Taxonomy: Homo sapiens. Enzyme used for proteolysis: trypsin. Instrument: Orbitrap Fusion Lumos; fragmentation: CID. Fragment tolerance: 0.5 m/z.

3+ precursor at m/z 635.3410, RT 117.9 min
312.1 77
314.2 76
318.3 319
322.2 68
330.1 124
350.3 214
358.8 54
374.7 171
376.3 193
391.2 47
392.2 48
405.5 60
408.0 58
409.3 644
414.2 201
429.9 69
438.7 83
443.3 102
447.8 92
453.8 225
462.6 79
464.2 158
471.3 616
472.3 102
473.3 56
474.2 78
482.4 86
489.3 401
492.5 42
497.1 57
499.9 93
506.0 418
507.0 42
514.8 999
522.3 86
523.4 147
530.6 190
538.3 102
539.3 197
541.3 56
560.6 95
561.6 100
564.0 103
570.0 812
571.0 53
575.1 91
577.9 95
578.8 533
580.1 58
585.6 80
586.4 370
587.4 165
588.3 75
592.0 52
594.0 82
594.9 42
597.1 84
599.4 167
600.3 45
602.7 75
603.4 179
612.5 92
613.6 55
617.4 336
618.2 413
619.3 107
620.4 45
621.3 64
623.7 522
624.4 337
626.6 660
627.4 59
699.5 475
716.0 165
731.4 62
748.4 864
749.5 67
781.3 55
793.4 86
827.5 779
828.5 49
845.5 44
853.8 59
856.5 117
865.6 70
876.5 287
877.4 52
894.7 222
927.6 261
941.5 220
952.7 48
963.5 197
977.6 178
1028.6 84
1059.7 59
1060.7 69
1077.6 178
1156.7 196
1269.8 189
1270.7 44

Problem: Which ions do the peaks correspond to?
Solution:
* 514.8 = b7++
* 748.4 = y6
* 570.0 = b8-H2O++
* 827.5 = b5
* 626.6 = b9-H2O++
* 409.3 = y3
* 471.3 = b6++
* 578.8 = b8++
* 699.5 = b4
* 506.0 = b7-H2O++
* 586.4 = b3
* 318.3 = y5++
* 876.5 = y7
* 941.5 = b6
* 539.3 = y9++
* 963.5 = y8
* 1156.7 = b8
* 1269.8 = b9
* 603.4 = y10++
* 1077.6 = y9
* 587.4 = b3 M+1
* 856.5 = b13-H2O++
* 538.3 = y4
* 482.4 = y8++
* 1028.6 = b7
* 438.7 = y7++
* 865.6 = b13++
* 322.2 = y2
* 749.5 = y6 M+1
* 731.4 = y6-NH3
* 877.4 = y7 M+1
* 828.5 = b5 M+1
* 392.2 = y3-NH3
* 391.2 = y3-H2O
* 1270.7 = b9 M+1

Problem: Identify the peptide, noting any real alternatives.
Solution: (tmt)-LENLQNSQLPESFR, 99%